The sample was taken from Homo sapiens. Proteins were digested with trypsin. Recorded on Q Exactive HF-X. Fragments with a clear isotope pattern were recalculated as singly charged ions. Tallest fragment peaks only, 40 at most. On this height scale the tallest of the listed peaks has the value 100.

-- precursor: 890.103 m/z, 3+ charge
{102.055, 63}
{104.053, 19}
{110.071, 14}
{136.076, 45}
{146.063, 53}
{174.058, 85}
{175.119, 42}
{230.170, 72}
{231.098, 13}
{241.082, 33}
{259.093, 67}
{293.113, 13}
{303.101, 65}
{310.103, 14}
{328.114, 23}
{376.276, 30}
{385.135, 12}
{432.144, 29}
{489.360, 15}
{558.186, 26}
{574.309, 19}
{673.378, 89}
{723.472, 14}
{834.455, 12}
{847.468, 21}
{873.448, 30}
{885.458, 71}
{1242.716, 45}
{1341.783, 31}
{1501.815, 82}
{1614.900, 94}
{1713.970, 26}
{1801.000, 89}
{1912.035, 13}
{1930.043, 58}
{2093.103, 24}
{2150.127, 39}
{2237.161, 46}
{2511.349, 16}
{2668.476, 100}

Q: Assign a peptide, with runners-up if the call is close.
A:
1) [+42.0106]-MEESGYESVLC[+57.0215]VK[+229.1629]PDVHVYR, probability 0.99

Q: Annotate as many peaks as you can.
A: 1614.900 -> y11 | 673.378 -> y5 | 1801.000 -> y13 | 174.058 -> b1 | 1501.815 -> y10 | 230.170 -> intact tag | 885.458 -> y7 | 259.093 -> internal EE | 303.101 -> b2 | 102.055 -> imm E | 1930.043 -> y14 | 146.063 -> a1 | 2237.161 -> y17 | 1242.716 -> y8 | 136.076 -> imm Y | 175.119 -> y1 | 2150.127 -> y16 | 241.082 -> internal EE-H2O | 1341.783 -> y9 | 432.144 -> b3 | 558.186 -> b5-H2O | 1713.970 -> y12 | 2093.103 -> y15 | 104.053 -> imm M | 574.309 -> y4 | 110.071 -> imm H | 293.113 -> internal YE | 1912.035 -> y14-H2O | 231.098 -> internal EE-CO

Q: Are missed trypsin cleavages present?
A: No missed sites.